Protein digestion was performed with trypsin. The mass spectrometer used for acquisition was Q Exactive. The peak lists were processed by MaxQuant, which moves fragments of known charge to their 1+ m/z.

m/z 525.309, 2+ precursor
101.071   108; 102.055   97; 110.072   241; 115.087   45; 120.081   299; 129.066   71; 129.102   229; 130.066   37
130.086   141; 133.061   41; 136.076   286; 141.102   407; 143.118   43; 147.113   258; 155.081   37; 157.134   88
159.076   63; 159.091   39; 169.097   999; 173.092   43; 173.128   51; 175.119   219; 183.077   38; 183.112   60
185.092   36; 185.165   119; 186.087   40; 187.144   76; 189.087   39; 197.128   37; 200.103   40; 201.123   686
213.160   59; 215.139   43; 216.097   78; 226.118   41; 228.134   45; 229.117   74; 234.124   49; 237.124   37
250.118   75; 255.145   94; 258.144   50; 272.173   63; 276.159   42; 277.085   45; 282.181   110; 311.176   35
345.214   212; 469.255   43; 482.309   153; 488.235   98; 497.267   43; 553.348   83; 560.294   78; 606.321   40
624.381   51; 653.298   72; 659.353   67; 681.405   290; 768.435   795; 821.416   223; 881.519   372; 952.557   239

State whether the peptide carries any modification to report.
Nope.

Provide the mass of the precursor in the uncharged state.
Computed: 1048.603 Da. Method: (m/z − 1.00728) × 2.

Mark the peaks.
169.097 = b2, 768.435 = y8, 201.123 = internal IS, 141.102 = a2, 881.519 = y9, 681.405 = y7, 952.557 = y10, 175.119 = y1, 482.309 = y4, 282.181 = b3, 101.071 = internal GA-CO, 255.145 = y2-NH3, 553.348 = y5, 216.097 = internal SGA, 129.066 = internal GA, 272.173 = y2, 183.112 = internal IS-H2O, 624.381 = y6, 173.128 = internal IS-CO, 258.144 = internal ISG, 497.267 = b6, 200.103 = internal GAA

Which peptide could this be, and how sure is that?
PAISGAAPLPR (confident, 99%)